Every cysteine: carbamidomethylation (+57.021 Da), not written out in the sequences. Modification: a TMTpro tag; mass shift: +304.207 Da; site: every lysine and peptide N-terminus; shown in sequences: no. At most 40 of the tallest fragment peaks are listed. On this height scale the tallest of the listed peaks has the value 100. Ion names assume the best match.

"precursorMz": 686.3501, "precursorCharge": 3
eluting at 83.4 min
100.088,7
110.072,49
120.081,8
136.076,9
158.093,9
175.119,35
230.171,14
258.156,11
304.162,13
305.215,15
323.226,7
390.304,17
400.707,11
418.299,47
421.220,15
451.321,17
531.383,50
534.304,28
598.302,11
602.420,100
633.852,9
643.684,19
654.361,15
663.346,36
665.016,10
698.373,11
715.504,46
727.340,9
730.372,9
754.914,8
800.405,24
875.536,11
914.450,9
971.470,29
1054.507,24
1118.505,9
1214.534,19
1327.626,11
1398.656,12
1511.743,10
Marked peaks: b3 = 602.420; b2 = 531.383; imm(H) = 110.072; b1 = 418.299; b4 = 715.504; y5-CH4SO = 663.346; y1 = 175.119; y8-CH4SO = 971.470; y4-CH4SO = 534.304; y6-CH4SO = 800.405; a1 = 390.304; tag ion = 305.215; y3-CH4SO = 421.220; y4 = 598.302; b5 = 875.536; y2-CH4SO = 258.156; precursor-CH4SO^3 = 665.016; b10^2 = 730.372; y1-NH3 = 158.093; y5 = 727.340; imm(Y) = 136.076; y9-CH4SO = 1118.505; y7-CH4SO = 914.450
Ranking:
- ILALCM(ox)GNHELYM(ox)R: 99%
Modifications: oxidation on M6 and oxidation on M13 | Calculated mass: 2056.0229 Da | Explained intensity: 73% | Backbone bonds with an ion: 8 of 13 | Observed mass: 2056.028 Da | Residues whose order the peaks leave open: M6-H9, L11-M13

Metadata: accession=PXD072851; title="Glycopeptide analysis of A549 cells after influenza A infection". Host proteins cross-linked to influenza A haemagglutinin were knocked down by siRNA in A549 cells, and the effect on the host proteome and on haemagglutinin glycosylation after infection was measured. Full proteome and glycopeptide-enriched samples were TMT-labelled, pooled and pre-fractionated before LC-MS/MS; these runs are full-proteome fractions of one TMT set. Cells lysed in strong lysis buffer, trypsin digestion, TMT labelling, glycopeptide enrichment with phenylboronic acid beads (glyco proteome), off-line pre-fractionation, nano-LC-MS/MS on Orbitrap (Q Exactive Plus / Exploris 480). Proteins were proteolysed with trypsin. How were the ions fragmented? By HCD.